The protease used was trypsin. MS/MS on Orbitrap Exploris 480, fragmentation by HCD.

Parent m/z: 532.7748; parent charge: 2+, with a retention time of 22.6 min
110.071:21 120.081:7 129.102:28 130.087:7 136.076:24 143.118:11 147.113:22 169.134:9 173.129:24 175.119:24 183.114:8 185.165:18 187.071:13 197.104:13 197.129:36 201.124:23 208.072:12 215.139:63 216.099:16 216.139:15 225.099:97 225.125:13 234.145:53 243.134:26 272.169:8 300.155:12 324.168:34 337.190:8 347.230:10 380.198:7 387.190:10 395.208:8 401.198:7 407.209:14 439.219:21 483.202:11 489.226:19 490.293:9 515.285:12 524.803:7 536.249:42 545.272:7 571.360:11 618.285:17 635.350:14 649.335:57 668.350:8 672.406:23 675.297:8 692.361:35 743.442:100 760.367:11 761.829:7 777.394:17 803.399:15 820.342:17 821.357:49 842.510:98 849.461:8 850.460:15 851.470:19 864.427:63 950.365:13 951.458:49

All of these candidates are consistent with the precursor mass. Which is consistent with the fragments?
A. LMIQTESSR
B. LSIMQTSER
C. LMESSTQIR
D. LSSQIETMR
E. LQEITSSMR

LSSQIETMR, choice D. Matching the b and y ions to the spectrum gives 3 for A, 4 for B, 2 for C, 8 for D and 2 for E.

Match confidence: high, 99%
Explained peaks:
173.129 → a2
175.119 → y1
183.114 → b2-H2O
201.124 → b2
380.198 → y6-H2O++
407.209 → y3
536.249 → y4
649.335 → y5
760.367 → y6-NH3
777.394 → y6
864.427 → y7
951.458 → y8